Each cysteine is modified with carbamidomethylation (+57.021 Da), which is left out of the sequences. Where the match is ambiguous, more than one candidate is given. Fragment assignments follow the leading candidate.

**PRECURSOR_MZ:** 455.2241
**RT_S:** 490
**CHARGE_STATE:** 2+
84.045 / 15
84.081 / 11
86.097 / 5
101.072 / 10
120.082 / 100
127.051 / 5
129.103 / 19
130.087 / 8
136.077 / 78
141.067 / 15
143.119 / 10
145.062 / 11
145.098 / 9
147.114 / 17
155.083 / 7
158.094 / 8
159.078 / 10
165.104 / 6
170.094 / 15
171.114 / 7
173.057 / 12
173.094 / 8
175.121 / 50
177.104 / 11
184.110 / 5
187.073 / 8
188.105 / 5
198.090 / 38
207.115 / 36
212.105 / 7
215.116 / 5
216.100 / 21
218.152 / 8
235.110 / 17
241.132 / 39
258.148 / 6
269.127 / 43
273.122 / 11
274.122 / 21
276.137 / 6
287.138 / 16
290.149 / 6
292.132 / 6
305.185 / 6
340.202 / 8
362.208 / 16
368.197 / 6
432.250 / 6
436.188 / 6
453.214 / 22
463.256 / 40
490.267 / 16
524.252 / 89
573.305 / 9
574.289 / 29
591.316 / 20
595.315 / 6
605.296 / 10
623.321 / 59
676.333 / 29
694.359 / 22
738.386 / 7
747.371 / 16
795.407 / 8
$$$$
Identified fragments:
147.114: y1
432.250: y4
595.315: y5
187.073: b2
129.103: y1-H2O
130.087: y1-NH3
258.148: y2-H2O
159.078: a2
216.100: a3
84.045: immonium E-H2O
84.081: immonium K-NH3
136.077: immonium Y
Peptide matches: {"ADGAYGVEK": "90%"}
Mass error: +10.6 ppm; Organism: Saccharomyces cerevisiae; Measured neutral mass: 908.434 Da; Residues the ladder does not order: A1-D2, G3-A4, G6-E8

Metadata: The sample was prepared from Saccharomyces cerevisiae. Sample conditions: method: nano C18 LC, Orbitrap Fusion DDA, label-free. Peptides were produced with trypsin as the protease. Which fragmentation method? HCD.